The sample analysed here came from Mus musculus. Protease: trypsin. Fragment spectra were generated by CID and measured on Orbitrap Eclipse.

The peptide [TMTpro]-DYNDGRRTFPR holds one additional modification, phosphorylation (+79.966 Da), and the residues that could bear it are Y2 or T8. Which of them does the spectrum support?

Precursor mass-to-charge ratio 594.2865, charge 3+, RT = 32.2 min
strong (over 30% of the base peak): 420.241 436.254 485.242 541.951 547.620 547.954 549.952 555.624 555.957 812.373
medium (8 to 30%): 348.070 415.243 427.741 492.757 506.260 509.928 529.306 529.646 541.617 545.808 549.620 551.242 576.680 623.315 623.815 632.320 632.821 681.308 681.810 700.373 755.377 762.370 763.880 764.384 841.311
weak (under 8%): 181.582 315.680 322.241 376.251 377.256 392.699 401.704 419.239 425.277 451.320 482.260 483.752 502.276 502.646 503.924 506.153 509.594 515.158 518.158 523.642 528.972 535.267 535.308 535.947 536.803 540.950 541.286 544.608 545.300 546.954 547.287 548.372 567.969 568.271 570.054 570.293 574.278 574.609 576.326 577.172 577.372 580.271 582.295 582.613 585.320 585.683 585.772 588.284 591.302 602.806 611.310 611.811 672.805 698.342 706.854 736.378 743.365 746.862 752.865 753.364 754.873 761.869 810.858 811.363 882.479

Fits T8, not Y2: y7++ at 485.242, b7++ at 591.302 and b4 at 812.373. It is on T8, making the peptide [TMTpro]-DYNDGRRT[Phospho]FPR.

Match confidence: near certain
Peak labels: 419.239 y3; 420.241 b1; 436.254 y7-H3PO4++; 485.242 y7++; 502.276 y4-H3PO4; 551.242 internal-GRRT[Phospho]; 582.295 b7-H2O++; 588.284 parent-H2O+++; 591.302 b7++; 632.320 y10-H3PO4++; 632.821 b8-H3PO4++; 672.805 b8-H2O++; 681.308 y10++; 681.810 b8++; 812.373 b4